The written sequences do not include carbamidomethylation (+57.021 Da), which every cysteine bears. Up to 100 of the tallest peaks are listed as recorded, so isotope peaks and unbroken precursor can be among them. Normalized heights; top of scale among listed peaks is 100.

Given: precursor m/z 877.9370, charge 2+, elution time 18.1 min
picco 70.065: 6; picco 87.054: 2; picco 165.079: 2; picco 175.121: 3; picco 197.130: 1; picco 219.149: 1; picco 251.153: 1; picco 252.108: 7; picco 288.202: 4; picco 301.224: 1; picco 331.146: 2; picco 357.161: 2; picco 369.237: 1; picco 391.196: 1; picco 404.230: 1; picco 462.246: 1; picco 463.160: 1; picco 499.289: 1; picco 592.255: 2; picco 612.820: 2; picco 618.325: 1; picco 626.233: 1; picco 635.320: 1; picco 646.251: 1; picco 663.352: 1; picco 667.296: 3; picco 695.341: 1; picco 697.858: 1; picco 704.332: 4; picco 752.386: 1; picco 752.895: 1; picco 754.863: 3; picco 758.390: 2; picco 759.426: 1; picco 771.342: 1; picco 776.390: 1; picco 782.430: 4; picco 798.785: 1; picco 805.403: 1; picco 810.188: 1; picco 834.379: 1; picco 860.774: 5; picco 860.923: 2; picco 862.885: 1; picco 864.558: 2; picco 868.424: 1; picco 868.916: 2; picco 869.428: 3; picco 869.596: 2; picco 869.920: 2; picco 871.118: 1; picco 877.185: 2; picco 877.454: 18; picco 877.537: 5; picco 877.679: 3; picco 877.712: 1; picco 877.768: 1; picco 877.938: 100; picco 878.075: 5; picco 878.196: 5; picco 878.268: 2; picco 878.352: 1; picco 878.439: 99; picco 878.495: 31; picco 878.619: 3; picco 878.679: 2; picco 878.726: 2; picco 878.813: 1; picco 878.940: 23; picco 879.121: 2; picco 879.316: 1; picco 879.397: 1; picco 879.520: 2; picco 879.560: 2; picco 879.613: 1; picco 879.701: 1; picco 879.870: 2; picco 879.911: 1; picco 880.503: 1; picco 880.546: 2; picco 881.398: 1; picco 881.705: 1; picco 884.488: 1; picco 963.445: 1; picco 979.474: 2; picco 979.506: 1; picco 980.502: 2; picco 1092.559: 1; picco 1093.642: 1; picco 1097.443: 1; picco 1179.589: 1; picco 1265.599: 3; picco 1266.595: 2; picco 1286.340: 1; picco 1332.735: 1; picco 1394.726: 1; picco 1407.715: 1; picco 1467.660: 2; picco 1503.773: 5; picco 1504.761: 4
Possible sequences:
1) NHPLNSIGPSSVETFR (prob. 0.90)
Mods: none; Precursor mass error: -8.7 ppm; Backbone bonds with an ion: 6 of 15; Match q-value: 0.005; Protein match: DnaJ heat shock protein family (Hsp40) member B13 (DNAJB13, A0A9L0RWH8); Observed mass: 1753.859 Da; Order not fixed by the main ion series: N1-H2, P3-L4, G8-F15
Peak identities: {"70.065": "imm(P)", "87.054": "a1", "175.121": "y1", "252.108": "b2", "331.146": "b3-H2O", "462.246": "b4", "695.341": "y13-NH3²⁺", "752.386": "y14²⁺", "758.390": "b7-H2O", "776.390": "b7", "869.428": "p-NH3²⁺", "877.938": "p²⁺", "979.474": "y9", "1092.559": "y10", "1179.589": "y11", "1503.773": "y14"}

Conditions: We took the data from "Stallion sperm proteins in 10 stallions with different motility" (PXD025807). The sample derives from Equus caballus. Conditions of this sample: material: spermatozoa; method: reversed-phase UHPLC, positive ESI, Q-TOF, auto MS/MS, label-free. Protein cleavage by trypsin. Fragmentation was carried out by CID.